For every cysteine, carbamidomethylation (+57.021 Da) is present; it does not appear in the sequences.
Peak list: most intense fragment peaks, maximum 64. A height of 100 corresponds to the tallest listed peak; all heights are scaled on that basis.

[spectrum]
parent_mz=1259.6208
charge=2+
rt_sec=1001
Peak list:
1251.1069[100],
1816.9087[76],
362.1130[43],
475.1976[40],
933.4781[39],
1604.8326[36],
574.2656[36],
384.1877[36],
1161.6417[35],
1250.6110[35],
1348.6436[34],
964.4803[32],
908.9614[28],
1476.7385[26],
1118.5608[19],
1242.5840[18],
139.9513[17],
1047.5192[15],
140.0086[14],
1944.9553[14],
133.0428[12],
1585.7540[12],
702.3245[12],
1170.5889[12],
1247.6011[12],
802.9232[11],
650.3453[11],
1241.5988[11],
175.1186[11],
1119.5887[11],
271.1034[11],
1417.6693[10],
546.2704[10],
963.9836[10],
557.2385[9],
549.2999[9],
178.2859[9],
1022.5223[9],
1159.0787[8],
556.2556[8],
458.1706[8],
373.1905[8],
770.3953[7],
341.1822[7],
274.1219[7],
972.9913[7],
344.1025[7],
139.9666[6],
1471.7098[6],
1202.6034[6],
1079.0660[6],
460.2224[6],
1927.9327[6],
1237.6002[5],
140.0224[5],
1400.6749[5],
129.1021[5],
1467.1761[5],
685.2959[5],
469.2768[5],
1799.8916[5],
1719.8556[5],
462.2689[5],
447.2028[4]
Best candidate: NSCLVQPDKKTEANPWTSSLSR 0.99
Modified residues: only the fixed ones
Formula: C106H172N32O37S
Calculated monoisotopic mass: 2517.2282 Da
Mass error: -0.5 ppm
Share of listed intensity explained: 80%
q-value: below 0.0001
Order not fixed by the main ion series: P15-W16, S19-S21
What each peak is:
133.0428  imm(C(cam))
175.1186  y1
274.1219  CL internal
341.1822  PDK internal
344.1025  b3-H2O
362.1130  b3
373.1905  CLV internal
447.2028  a4
458.1706  b4-NH3
460.2224  SCLV internal
462.2689  y4
469.2768  PDKK internal
475.1976  b4
546.2704  a5
549.2999  y5
556.2556  b5-H2O
557.2385  b5-NH3
574.2656  b5
650.3453  y6
685.2959  b6-NH3
702.3245  b6
802.9232  y14 2+
908.9614  y16 2+
933.4781  y8
963.9836  y17-H2O 2+
964.4803  y17-NH3 2+
972.9913  y17 2+
1022.5223  y18 2+
1047.5192  y9
1079.0660  y19 2+
1118.5608  y10
1159.0787  y20 2+
1170.5889  b10
1202.6034  y21 2+
1247.6011  y11
1250.6110  p-H2O 2+
1251.1069  p-NH3 2+
1348.6436  y12
1400.6749  b12
1471.7098  b13
1476.7385  y13
1585.7540  b14
1604.8326  y14
1719.8556  y15
1799.8916  y16-NH3
1816.9087  y16
1927.9327  y17-NH3
1944.9553  y17

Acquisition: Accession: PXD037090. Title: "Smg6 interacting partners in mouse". This one is from Mus musculus. Recorded for this sample: material: chromatoid body from testis; genotype: control (Smg6 floxed, Ngn3-Cre negative); extract: DDX4 immunoprecipitation (chromatoid body isolation). Proteolysis: trypsin. Tandem mass spectra were obtained on LTQ Orbitrap Elite by means of HCD fragmentation.